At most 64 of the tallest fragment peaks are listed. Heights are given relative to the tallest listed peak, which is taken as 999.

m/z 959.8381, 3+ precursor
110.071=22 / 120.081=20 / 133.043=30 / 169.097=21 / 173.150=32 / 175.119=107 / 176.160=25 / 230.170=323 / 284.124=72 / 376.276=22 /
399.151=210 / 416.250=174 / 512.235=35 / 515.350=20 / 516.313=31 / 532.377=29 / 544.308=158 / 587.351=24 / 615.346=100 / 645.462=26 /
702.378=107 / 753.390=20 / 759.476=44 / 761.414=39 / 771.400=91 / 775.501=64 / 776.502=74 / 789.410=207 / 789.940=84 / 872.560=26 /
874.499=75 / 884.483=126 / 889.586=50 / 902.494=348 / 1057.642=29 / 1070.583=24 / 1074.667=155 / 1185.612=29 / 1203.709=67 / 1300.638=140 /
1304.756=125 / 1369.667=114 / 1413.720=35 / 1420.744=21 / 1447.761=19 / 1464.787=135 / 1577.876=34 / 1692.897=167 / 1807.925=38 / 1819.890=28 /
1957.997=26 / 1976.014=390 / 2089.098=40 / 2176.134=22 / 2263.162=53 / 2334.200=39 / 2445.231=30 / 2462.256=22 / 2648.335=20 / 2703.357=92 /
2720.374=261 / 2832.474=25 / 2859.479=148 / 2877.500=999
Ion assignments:
| m/z | ion |
|---|---|
| 175.119 | y1 +R |
| 532.377 | y2 +K(tmt) |
| 645.462 | y3 +L |
| 776.502 | y4 +M |
| 889.586 | y5 +I |
| 1074.667 | y7 +NA |
| 1203.709 | y8 +E |
| 1304.756 | y9 +T |
| 1464.787 | y10 +C(cam) |
| 1577.876 | y11 +L |
| 1692.897 | y12 +D |
| 1807.925 | y13 +D |
| 1976.014 | y15 +PA |
| 2089.098 | y16 +L |
| 2176.134 | y17 +S |
| 2263.162 | y18 +S |
| 2334.200 | y19 +A |
| 2462.256 | y20 +Q |
| 416.250 | b1 +(tmt)-W |
| 544.308 | b2 +Q |
| 615.346 | b3 +A |
| 702.378 | b4 +S |
| 789.410 | b5 +S |
| 902.494 | b6 +L |
| 1070.583 | b8 +PA |
| 1185.612 | b9 +D |
| 1300.638 | b10 +D |
| 1413.720 | b11 +L |
| 515.350 | y2-NH3 |
| 759.476 | y4-NH3 |
| 872.560 | y5-NH3 |
| 1057.642 | y7-NH3 |
| 1447.761 | y10-NH3 |
| 1957.997 | y15-H2O |
| 2445.231 | y20-NH3 |
| 771.400 | b5-H2O |
| 884.483 | b6-H2O |
| 516.313 | a2 |
| 587.351 | a3 |
| 761.414 | a5 |
| 874.499 | a6 |
| 2877.500 | parent |
| 169.097 | internal PA |
| 284.124 | internal PAD |
| 399.151 | internal PADD |
| 512.235 | internal PADDL |
| 133.043 | imm C(cam) |
| 230.170 | whole tag |
Peptide matches: {"(tmt)-WQASSLPADDLC(cam)TENAIMLK(tmt)R": "99%"}
Chemical formula: C119[13C]8H207N31[15N]2O38S2
Calculated monoisotopic mass: 2876.4930 Da
Error: -0.2 ppm
Backbone bonds with an ion: 18 of 20
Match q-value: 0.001
Protein's organism: Homo sapiens
Measured neutral mass: 2876.492 Da

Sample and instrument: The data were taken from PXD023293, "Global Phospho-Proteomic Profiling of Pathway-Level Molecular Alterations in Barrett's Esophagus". The biological material was derived from Homo sapiens. Protein cleavage by trypsin. The instrument in this experiment was Q Exactive HF-X. Charge deconvolution was applied to those fragments whose charge was readable.